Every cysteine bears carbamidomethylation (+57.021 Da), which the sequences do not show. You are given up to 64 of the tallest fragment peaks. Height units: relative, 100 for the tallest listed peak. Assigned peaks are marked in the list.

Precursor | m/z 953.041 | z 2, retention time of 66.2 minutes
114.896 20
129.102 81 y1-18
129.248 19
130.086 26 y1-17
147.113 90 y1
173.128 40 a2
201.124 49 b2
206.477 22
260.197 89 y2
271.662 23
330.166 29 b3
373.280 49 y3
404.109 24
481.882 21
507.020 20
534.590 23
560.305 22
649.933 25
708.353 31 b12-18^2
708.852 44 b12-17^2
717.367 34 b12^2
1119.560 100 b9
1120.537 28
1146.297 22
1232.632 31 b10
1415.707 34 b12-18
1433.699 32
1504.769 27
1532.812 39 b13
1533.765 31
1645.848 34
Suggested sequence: SLELYRELDLNSVLLK (confidence 99%)
PTMs: none
Elemental formula: C86H145N21O27
Calculated mass: 1904.0619 Da
Intensity explained: 66%
Cleavages seen: 8 of 15
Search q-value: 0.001
Species: Homo sapiens
Measured neutral mass: 1904.067 Da

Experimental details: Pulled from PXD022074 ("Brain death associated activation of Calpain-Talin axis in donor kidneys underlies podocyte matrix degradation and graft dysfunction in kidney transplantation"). Sampled organism(s): Homo sapiens. Experimental condition: run type: fraction series; material: kidney cortex biopsy, pooled; fraction: gel slice 21. Proteolysis: trypsin. Acquired on Q Exactive HF.